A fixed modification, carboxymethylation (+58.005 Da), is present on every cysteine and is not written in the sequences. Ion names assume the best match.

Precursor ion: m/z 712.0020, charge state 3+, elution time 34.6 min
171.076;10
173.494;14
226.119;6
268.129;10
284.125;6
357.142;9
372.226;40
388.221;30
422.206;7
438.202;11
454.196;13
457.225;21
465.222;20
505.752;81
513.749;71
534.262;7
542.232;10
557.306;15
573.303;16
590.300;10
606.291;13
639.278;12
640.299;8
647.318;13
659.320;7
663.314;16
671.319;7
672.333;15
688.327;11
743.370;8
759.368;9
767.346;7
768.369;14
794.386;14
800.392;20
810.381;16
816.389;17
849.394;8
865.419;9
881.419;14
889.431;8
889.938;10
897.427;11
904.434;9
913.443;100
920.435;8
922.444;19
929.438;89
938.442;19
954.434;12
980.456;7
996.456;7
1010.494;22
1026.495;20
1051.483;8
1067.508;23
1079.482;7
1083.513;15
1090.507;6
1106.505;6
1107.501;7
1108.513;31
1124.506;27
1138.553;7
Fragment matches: y4+ (372.226) | y6+ (557.306) | y7+ (672.333) | y8+ (743.370) | y9+ (800.392) | y10+ (913.443) | y10++ (457.225) | y11+ (1010.494) | y11++ (505.752) | y12+ (1067.508) | y12++ (534.262) | y13+ (1138.553) | y20++ (889.431) | b4+ (357.142) | b5+ (454.196) | b13+ (1124.506) | y15-NH3++ (663.314) | b13-H2O+ (1106.505) | internal GPA (226.119) | internal P(+15.99)GP (268.129) | internal P(+15.99)GPP(+15.99)G (438.202) | y20++ isotope (889.938) | b13-H2O+ isotope (1107.501)
Suggested sequence: GEP(+15.99)GPP(+15.99)GPAGFAGPP(+15.99)GADGQPGAK, probability 55% or GEP(+15.99)GPP(+15.99)GPAGFAGPPGADGQP(+15.99)GAK, probability 5%
The doubt is over which residue is modified.
Precursor neutral mass: 2132.984 Da

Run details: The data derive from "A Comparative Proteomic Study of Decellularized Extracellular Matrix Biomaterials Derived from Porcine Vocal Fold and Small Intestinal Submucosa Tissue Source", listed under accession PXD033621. Biological source: Sus scrofa. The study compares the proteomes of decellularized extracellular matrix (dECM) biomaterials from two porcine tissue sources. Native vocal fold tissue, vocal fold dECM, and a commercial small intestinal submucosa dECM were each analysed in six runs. The protease used was trypsin. Instrument | Orbitrap Fusion.